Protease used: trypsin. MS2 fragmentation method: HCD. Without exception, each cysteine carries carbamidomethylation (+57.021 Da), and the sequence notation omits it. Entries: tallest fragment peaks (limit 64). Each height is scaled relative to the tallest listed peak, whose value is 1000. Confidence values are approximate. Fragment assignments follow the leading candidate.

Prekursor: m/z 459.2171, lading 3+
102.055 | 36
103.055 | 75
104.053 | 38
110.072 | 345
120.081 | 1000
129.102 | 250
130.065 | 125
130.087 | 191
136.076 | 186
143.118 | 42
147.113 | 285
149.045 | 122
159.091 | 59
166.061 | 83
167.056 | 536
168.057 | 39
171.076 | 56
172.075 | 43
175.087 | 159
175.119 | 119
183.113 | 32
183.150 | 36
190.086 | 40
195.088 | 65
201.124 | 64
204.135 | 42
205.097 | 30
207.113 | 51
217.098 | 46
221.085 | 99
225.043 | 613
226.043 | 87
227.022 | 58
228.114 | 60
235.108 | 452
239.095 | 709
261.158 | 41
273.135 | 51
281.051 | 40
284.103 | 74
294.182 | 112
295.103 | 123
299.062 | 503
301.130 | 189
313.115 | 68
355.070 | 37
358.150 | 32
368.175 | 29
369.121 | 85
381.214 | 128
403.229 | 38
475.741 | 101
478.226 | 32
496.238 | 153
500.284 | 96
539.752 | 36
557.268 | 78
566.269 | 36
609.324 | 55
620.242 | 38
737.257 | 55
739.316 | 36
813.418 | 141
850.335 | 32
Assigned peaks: 147.11 is y1 +K | 294.18 is y2 +F | 381.21 is y3 +S | 496.24 is y4 +D | 609.32 is y5 +I | 813.42 is y7 +GF | 475.74 is y8²⁺ +H | 557.27 is y9²⁺ +Y | 620.24 is b5 | 129.10 is y1-H2O | 130.09 is y1-NH3 | 478.23 is y4-H2O | 235.11 is a2 | 358.15 is internal-YHG | 110.07 is Imm-H | 120.08 is Imm-F | 136.08 is Imm-Y
Suggested sequence: DFYHGFIDSFK (99%)
Mods: none | Elemental formula: C67H86N14O18 | Calculated monoisotopic mass: 1374.6245 Da | Intensity explained: 41% | Cleavages seen: 9 of 10 | Observed mass: 1374.629 Da | Order not shown by the fragments: D1-F2